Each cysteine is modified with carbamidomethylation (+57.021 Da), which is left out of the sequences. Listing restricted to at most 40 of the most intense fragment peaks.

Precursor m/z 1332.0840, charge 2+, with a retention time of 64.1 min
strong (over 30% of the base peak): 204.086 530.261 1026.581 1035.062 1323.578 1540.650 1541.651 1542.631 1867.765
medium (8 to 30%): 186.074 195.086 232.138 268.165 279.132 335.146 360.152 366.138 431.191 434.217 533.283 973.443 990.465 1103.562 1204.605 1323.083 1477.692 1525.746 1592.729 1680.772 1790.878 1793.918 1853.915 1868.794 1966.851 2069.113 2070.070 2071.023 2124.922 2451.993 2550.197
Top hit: HGGTWGTVCDDSWTIQEAEVVCR [near certain, 99%]
Chemical formula: C112H167N33O39S2 | Calculated monoisotopic mass: 2662.1540 Da | Precursor error: -0.2 ppm | Matched intensity: 32% | Cleavages seen: 12 of 22 | Protein match: Scavenger receptor cysteine-rich domain-containing protein DMBT1 (DMBT1, Q9UGM3) | Residues: 1903-1925 | Protein's organism: Homo sapiens | Precursor neutral mass: 2662.153 Da | Specificity: one end was not made by the enzyme | Order not shown by the fragments: H1-G2, G3-W5, G6-T7, C9-D10, S12-W13, Q16-E19, C22-R23
Peak labels: 1323.578 [prec-NH3^2+], 1867.765 [y15], 1477.692 [y12], 1592.729 [y13], 2124.922 [y18], 990.465 [y8], 1966.851 [y16], 335.146 [y2], 533.283 [y4], 1204.605 [y10], 434.217 [y3], 1323.083 [prec-H2O^2+], 1103.562 [y9], 973.443 [y8-NH3], 195.086 [b2], 2451.993 [y21-NH3]

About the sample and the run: Sample organism: Homo sapiens. The sample: material: saliva. The proteins underwent trypsin digestion. The instrument in this experiment was Q Exactive; ions were fragmented by HCD.